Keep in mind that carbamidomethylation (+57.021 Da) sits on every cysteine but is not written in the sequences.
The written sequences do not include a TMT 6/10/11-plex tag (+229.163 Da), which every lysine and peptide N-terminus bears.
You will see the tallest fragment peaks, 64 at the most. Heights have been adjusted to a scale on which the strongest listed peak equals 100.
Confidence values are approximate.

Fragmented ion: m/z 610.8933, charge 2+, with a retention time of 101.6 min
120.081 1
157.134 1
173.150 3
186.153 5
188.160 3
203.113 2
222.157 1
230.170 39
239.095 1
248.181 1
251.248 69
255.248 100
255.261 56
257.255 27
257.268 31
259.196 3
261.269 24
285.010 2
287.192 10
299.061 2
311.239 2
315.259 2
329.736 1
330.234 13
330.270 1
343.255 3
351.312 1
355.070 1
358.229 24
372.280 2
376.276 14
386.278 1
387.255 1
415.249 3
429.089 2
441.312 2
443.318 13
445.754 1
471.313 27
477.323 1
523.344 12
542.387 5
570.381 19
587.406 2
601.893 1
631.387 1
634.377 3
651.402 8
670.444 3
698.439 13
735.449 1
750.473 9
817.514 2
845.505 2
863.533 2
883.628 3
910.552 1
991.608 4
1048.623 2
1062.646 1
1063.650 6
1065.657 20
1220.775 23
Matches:
1. GAIVQFK (firm, 99%)
Modifications: only the fixed ones; Formula: C52[13C]8H99N11[15N]2O13; Error: +2.1 ppm; Explained intensity: 38%; Cleavages seen: 6 of 6; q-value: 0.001; Protein match: Dihydrolipoamide acetyltransferase component of pyruvate dehydrogenase complex (A0A3Q2D7W0); Residues: 63-69; Taxon: Cyprinodon variegatus; Measured neutral mass: 1219.772 Da
Peak annotations:
120.081 1 immonium F
157.134 1 ?
173.150 3 ?
186.153 5 ?
188.160 3 ?
203.113 2 ?
222.157 1 ?
230.170 39 intact tag
239.095 1 ?
248.181 1 ?
251.248 69 ?
255.248 100 ?
255.261 56 ?
257.255 27 ?
257.268 31 ?
259.196 3 a1
261.269 24 ?
285.010 2 ?
287.192 10 b1
299.061 2 ?
311.239 2 ?
315.259 2 ?
329.736 1 ?
330.234 13 a2
330.270 1 ?
343.255 3 ?
351.312 1 ?
355.070 1 ?
358.229 24 b2
372.280 2 ?
376.276 14 y1
386.278 1 ?
387.255 1 ?
415.249 3 ?
429.089 2 ?
441.312 2 ?
443.318 13 a3
445.754 1 ?
471.313 27 b3
477.323 1 ?
523.344 12 y2
542.387 5 a4
570.381 19 b4
587.406 2 ?
601.893 1 parent-H2O²⁺
631.387 1 ?
634.377 3 y3-NH3
651.402 8 y3
670.444 3 a5
698.439 13 b5
735.449 1 ?
750.473 9 y4
817.514 2 a6
845.505 2 b6
863.533 2 ?
883.628 3 ?
910.552 1 ?
991.608 4 ?
1048.623 2 ?
1062.646 1 ?
1063.650 6 ?
1065.657 20 ?
1220.775 23 parent

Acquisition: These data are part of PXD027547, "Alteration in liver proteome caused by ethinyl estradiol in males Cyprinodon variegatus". The sample was obtained from Cyprinodon variegatus. Experimental condition: run type: fraction series; material: liver; sex: male; TMT mix: 5 ethinyl estradiol 100 ng/L pools and 5 solvent control (DMSO) pools; time: 7 days exposure. Enzyme used for proteolysis: trypsin. Instrument of acquisition: LTQ Orbitrap Elite.